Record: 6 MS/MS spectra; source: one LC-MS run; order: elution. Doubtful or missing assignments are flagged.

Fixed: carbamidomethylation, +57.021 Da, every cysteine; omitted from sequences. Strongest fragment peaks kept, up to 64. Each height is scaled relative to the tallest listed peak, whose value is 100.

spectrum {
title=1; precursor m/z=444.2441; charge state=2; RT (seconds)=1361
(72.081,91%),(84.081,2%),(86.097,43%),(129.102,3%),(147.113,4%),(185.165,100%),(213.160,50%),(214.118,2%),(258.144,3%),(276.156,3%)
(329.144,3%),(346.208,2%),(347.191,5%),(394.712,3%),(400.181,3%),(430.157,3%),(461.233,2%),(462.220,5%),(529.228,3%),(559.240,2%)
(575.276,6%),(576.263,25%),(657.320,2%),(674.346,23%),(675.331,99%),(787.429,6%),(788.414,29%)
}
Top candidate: VLVNDAQ[+0.9840]K, 98%
Modified residues: deamidation on Q7
Calculated monoisotopic mass: 886.4760 Da
Precursor mass error: -2.6 ppm
Observed mass: 886.474 Da
Fragment matches: 185.165 a2+ | 675.331 y6+ | 72.081 immonium V | 213.160 b2+ | 86.097 immonium L/I | 788.414 y7+ | 576.263 y5+ | 347.191 y3+ | 462.220 y4+ | 147.113 y1+ | 129.102 y1-H2O+ | 329.144 VND internal | 400.181 VNDA internal | 258.144 y2-H2O+ | 430.157 NDAQ[+0.9840] internal | 276.156 y2+ | 394.712 y7++ | 657.320 y6-H2O+ | 84.081 immonium K-NH3 | 559.240 y5-NH3+ | 214.118 VN internal

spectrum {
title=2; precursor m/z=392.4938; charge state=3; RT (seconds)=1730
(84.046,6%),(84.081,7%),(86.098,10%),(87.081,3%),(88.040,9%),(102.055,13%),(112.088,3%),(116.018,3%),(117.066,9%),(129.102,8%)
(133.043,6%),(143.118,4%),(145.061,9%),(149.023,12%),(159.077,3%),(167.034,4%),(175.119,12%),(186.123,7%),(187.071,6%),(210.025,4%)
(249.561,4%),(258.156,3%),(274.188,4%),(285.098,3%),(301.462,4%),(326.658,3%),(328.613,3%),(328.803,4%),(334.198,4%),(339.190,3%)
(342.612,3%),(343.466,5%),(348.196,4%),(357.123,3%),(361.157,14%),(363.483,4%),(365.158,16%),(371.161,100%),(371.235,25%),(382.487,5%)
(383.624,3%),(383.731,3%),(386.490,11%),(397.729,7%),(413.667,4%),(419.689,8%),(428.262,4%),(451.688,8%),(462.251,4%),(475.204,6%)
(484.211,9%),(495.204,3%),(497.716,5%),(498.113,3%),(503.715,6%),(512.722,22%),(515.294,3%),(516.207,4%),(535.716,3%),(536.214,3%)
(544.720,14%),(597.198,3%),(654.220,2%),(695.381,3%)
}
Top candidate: SGEGEVSGLM[+15.9949]R with a calcium ion in place of two protons (+37.947 Da); the site is not settled, 30%
Observed mass: 1174.460 Da
Fragment matches: 371.161 p-CH4SO+++ | 512.722 y10-CH4SO++ | 544.720 y10++ | 102.055 immonium E | 175.119 y1+ | 386.490 p-H2O+++ | 86.098 immonium L/I | 117.066 a2+ | 145.061 b2+ | 484.211 y9-CH4SO++ | 451.688 y8++ | 419.689 y8-CH4SO++ | 363.483 y10+++ | 516.207 y9++ | 428.262 y4-CH4SO+ | 301.462 y8+++ | 112.088 immonium R-NH3 | 515.294 y5-CH4SO+ | 536.214 y10-H2O++ M+1 | 535.716 y10-H2O++ | 498.113 b5+ | 258.156 y2-CH4SO+

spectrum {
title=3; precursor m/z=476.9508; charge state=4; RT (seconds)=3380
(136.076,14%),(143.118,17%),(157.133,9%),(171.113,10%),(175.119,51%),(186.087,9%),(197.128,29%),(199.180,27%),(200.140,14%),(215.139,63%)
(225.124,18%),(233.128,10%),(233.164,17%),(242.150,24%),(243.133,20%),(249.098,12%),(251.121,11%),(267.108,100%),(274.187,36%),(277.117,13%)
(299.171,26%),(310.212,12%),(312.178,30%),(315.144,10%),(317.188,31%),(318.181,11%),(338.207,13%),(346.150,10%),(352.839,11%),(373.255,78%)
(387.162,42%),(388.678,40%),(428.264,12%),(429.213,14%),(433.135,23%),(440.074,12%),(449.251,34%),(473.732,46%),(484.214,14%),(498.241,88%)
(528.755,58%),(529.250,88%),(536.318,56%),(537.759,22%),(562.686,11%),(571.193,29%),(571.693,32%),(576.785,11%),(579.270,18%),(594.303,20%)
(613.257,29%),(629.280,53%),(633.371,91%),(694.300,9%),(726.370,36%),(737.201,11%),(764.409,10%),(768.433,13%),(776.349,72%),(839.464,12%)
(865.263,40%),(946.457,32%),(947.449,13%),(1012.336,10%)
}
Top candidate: DRDPEAQFEMPYVVR, carrying an iron(III) ion in place of three protons (+52.911 Da) at an undetermined site, 90%
Observed mass: 1903.774 Da
Fragment matches: 633.371 y5+ | 373.255 y3+ | 536.318 y4+ | 175.119 y1+ | 387.162 b3+ | 865.263 b7+ | 274.187 y2+ | 571.693 b9++ M+1 | 317.188 y5++ | 571.193 b9++ | 433.135 b7++ | 136.076 immonium Y | 484.214 b4+ | 737.201 b6+ | 1012.336 b8+ | 764.409 y6+

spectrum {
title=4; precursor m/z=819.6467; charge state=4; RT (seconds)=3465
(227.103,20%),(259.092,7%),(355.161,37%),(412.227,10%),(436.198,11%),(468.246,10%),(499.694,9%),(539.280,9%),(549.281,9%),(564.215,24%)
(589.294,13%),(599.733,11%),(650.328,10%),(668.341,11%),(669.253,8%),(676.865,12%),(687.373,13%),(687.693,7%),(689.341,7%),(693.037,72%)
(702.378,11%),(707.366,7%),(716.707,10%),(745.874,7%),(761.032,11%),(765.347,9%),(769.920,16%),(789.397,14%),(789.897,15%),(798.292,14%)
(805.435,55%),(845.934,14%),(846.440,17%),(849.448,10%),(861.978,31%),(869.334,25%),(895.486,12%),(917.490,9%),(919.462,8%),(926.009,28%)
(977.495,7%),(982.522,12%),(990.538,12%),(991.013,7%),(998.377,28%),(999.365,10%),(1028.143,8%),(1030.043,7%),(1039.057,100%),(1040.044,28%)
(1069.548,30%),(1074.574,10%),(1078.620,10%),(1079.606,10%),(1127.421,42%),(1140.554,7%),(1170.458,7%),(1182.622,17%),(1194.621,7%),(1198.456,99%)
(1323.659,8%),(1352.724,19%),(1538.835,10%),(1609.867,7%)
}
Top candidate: GCWHGAEAEEAPEQIASVGLLSSNIQQHQK with an M+1 precursor, 99%
Modified residues: only the fixed ones
Calculated monoisotopic mass: 3273.5473 Da
Observed mass: 3274.558 Da (M+1 peak)
Fragment matches: 1039.057 y19++ | 1198.456 b11+ | 693.037 y19+++ | 805.435 y15++ | 1127.421 b10+ | 355.161 PEQ internal | 861.978 y16++ | 1069.548 y9+ | 998.377 b9+ | 926.009 y17++ | 869.334 b8+ | 564.215 b10++ | 227.103 PE internal | 1352.724 y12+ | 1182.622 y10+ | 769.920 y14++ | 798.292 b7+ | 990.538 y18++ | 676.865 y12++ | 895.486 y7+ | 599.733 b11++ | 668.341 y5+ | 716.707 y20+++ | 1074.574 y20++ | 1538.835 y14+ | 412.227 y3+ | 468.246 PEQI internal | 917.490 y17-NH3++ | 499.694 b9++ | 539.280 PEQIA internal | 669.253 b6+ | 1170.458 a11+ | 1609.867 y15+ | 259.092 EE internal | 1194.621 y22-H2O++ | 1030.043 y19-H2O++

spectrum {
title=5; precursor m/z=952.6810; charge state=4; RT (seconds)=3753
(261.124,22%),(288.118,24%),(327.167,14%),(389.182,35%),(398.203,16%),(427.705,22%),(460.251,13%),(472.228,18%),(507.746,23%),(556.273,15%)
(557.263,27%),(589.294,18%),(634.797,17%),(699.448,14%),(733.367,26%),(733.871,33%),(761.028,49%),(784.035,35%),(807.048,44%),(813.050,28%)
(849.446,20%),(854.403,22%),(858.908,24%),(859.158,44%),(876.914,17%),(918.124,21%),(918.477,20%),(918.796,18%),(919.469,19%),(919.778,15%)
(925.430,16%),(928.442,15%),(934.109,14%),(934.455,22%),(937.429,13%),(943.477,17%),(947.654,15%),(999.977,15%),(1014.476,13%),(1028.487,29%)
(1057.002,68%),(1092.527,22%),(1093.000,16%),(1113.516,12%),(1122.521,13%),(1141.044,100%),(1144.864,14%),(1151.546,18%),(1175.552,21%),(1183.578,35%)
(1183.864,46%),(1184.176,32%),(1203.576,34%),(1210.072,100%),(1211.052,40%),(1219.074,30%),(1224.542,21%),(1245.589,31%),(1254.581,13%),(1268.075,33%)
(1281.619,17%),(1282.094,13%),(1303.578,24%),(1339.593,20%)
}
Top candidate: STAPSAAASASASAAASS[+79.9663]PAGGGAEALELLEHCGVCRER, 60%
Observed mass: 3806.695 Da
Fragment matches: 1141.044 y21++ | 1057.002 y19++ | 761.028 y21+++ | 1219.074 y23-H3PO4++ | 1028.487 y18++ | 1303.578 y24++ | 1092.527 y20++ | 1175.552 y22-H3PO4++ | 1224.542 y22++ | 398.203 PSAAA internal | 999.977 y17++ | 327.167 APSA internal | 1254.581 y24-H3PO4++ | 1113.516 b14-H2O+

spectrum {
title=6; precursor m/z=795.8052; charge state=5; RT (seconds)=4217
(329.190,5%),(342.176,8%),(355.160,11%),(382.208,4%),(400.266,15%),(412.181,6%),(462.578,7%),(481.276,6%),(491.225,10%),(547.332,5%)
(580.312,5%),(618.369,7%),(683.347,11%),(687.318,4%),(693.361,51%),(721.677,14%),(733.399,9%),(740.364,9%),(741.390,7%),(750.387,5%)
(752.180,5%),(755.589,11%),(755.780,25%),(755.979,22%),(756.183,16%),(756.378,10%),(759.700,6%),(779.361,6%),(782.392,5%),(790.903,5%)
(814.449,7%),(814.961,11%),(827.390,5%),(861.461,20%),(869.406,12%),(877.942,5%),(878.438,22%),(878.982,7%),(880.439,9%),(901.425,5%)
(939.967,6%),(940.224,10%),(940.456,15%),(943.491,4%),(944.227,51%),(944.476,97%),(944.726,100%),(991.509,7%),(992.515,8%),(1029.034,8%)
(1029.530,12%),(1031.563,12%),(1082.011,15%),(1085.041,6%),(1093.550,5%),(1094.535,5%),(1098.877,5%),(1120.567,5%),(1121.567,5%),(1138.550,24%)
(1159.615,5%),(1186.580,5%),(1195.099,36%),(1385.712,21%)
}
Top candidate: AQPGLNVSVDKFTAMSSHFTQDLLPEQGIQDAFPKR with an M+2 precursor, 65% / AQ[+0.9840]PGLNVSVDKFTAMSSHFTQDLLPEQGIQDAFPKR with an M+1 precursor, 15% / AQPGLN[+0.9840]VSVDKFTAMSSHFTQDLLPEQGIQDAFPKR with an M+1 precursor, 10%
A deamidated peptide is hard to tell from a heavier isotope of the unmodified one.
Observed mass: 3973.990 Da (M+2 peak)
Fragment matches, taking the likeliest candidate: 693.361 y12++ | 1385.712 y12+ | 861.461 y7+ | 400.266 y3+ | 1031.563 y9+ | 733.399 y6+ | 741.390 y13-NH3++ | 462.578 y12+++ | 618.369 y5+ | 580.312 y10++ | 547.332 y4+ | 1159.615 y10+ | 1120.567 y19++ | 750.387 b8-NH3+

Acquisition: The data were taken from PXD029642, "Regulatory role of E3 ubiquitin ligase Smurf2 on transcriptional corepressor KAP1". The sample material stems from Homo sapiens. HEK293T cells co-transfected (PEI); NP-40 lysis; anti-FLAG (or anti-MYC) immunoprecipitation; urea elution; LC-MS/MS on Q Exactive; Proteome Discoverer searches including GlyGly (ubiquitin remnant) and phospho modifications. Sample conditions: strain: HEK293T; material: cells; genotype: FLAG-KAP1 overexpression. Enzyme used for proteolysis: trypsin. Instrument: Q Exactive; fragmentation: HCD.